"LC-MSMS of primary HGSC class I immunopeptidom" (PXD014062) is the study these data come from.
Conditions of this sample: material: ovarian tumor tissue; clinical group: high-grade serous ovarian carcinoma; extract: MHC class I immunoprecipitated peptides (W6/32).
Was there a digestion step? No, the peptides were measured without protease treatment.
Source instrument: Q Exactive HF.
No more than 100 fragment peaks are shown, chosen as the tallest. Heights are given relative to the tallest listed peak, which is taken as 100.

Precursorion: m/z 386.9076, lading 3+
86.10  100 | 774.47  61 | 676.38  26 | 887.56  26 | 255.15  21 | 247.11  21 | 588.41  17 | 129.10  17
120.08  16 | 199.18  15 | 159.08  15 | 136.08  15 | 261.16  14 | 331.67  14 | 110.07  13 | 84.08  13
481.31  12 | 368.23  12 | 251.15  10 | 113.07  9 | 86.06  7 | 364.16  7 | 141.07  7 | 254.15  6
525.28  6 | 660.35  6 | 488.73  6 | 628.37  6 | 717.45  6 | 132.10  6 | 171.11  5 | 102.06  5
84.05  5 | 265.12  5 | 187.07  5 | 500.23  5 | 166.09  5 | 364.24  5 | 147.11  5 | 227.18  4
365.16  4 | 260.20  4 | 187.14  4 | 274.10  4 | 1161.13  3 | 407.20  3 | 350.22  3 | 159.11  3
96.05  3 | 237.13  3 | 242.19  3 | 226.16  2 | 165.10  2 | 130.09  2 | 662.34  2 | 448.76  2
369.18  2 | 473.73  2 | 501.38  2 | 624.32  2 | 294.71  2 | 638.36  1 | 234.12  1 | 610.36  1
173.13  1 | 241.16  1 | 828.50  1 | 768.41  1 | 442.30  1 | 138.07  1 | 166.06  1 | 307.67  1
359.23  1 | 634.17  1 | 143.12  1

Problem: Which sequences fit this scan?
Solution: GTLLGESLKLK (99%)

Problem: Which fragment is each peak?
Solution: 84.05 -> imm(E-18) | 84.08 -> imm(K-17) | 86.10 -> imm(L/I) | 102.06 -> imm(E) | 129.10 -> y_1-18 | 130.09 -> y_1-17 | 141.07 -> b_2-18 | 143.12 -> int LG-28 | 147.11 -> y_1 | 159.08 -> b_2 | 171.11 -> int LG | 187.07 -> int GE | 199.18 -> int LL-28 | 227.18 -> int LL | 242.19 -> y_2-18 | 254.15 -> b_3-18 | 260.20 -> y_2 | 274.10 -> int GES | 294.71 -> y_5^2+ | 350.22 -> y_6-18^2+ | 359.23 -> y_6^2+ | 442.30 -> int SLKL | 501.38 -> y_4 | 588.41 -> y_5 | 717.45 -> y_6 | 774.47 -> y_7 | 887.56 -> y_8

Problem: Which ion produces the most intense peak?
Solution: For m/z 86.10, the assignment is imm(L/I): the immonium ion of leucine or isoleucine.

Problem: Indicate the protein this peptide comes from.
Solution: TIP41-like protein (TIPRL, O75663), residues 118 to 128.